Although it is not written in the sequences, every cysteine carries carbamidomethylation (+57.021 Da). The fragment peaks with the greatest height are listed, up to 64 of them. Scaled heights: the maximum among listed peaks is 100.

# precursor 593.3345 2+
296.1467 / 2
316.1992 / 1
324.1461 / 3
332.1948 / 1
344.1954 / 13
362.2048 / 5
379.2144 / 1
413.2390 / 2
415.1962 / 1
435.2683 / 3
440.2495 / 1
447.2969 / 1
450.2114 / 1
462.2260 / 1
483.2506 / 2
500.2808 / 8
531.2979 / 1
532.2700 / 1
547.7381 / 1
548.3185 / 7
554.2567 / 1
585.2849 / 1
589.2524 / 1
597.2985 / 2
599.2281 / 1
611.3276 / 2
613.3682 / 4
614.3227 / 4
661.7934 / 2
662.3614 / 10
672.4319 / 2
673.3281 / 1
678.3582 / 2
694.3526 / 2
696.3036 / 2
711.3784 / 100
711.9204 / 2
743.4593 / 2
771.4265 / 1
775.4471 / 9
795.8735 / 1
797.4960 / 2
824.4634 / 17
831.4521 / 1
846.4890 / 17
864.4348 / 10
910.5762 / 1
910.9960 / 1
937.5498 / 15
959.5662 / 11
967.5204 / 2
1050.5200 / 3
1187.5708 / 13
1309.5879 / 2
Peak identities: 344.1954 is b3-H2O+, 362.2048 is b3+, 483.2506 is y4-NH3+, 500.2808 is y4+, 597.2985 is y5-NH3+, 614.3227 is y5+, 694.3526 is y6-NH3+, 711.3784 is y6+, 824.4634 is y7+, 937.5498 is y8+
Ranking: {"FTIIPNPLDR": "very strong, 99%"}
Modifications: none
Chemical formula: C55H88N14O15
Mass error: -0.8 ppm
Matched intensity: 55%
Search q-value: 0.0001
Neutral mass: 1184.654 Da

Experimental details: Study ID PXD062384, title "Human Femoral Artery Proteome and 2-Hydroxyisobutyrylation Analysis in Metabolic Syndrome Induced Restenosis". Derived from Homo sapiens. Digestion of the proteins employed trypsin. MS used: timsTOF Pro. Fragment m/z values are singly charged equivalents where a charge could be assigned, and as recorded otherwise.